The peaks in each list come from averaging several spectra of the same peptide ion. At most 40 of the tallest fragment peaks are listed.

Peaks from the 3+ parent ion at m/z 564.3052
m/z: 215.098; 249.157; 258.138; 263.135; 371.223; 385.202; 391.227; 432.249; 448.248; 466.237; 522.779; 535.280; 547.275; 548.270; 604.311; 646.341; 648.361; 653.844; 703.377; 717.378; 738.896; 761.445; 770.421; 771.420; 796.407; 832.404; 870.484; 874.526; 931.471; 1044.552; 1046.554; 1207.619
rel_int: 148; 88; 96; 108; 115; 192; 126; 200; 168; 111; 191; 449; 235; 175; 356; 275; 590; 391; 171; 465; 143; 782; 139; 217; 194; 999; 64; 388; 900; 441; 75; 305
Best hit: VDAVVYLVDAVDKER
Probability: 99%
Monoisotopic mass: 1689.8938 Da
Share of listed intensity explained: 66%
Identified fragments:
y7 832.404
y8 931.471
y6 717.378
y9 1044.552
y11^2 653.844
y10^2 604.311
y10 1207.619
y5 646.341
y4 547.275
y3 432.249
y14^2 796.407
b4 385.202
y9^2 522.779
y4 13C 548.270
y12^2 703.377
b2 215.098
y13^2 738.896
y8^2 466.237
internal VY 263.135
a3 258.138

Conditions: The specimen is from Zea mays. The fragments were produced by CID.